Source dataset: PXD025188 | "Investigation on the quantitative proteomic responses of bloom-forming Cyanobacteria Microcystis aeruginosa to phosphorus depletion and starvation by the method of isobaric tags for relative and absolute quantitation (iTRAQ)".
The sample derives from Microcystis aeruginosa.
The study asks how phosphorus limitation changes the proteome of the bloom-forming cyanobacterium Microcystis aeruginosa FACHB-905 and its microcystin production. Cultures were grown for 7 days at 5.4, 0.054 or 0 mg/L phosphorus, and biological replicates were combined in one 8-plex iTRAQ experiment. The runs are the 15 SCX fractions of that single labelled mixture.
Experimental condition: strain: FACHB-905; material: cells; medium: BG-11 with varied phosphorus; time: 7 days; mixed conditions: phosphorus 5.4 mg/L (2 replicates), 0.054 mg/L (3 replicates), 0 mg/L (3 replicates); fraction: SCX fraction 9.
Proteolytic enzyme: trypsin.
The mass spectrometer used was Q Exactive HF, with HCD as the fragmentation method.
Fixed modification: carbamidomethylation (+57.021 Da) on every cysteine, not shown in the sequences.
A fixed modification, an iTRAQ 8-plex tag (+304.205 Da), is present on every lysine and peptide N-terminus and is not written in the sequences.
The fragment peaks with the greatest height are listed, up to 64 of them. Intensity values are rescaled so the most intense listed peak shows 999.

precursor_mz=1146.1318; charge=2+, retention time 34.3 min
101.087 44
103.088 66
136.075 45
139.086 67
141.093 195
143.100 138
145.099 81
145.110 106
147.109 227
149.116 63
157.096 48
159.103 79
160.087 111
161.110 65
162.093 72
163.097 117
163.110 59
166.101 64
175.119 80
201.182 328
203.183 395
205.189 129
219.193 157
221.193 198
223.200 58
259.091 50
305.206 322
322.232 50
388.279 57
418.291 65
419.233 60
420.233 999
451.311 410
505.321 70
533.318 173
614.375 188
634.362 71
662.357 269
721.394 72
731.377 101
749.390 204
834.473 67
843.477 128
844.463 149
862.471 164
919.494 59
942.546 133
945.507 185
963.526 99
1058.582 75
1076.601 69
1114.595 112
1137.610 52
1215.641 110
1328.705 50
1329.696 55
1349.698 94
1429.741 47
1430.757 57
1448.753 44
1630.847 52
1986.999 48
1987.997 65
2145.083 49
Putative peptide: DLESLTLTGDVTQYK
Conf.: near certain, 99%
Mass error: -1.2 ppm | Intensity explained: 52% | Cleavages seen: 12 of 14 | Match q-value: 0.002 | Order taken from the database: G9-D10, T12-Q13
Peak annotations: Y immonium at 136.08, b1 at 420.23, y1 at 451.31, a2 at 505.32, b2 at 533.32, y2 at 614.38, a3 at 634.36, b3 at 662.36, a4 at 721.39, b4-H2O at 731.38, b4 at 749.39, a5 at 834.47, y4 at 843.48, b5-H2O at 844.46, b5 at 862.47, y5 at 942.55, b6-H2O at 945.51, b6 at 963.53, b7-H2O at 1058.58, b7 at 1076.60, y7 at 1114.60, precursor-NH3++ at 1137.61, y8 at 1215.64, y9 at 1328.71, b10 at 1349.70, b11-H2O at 1430.76, b11 at 1448.75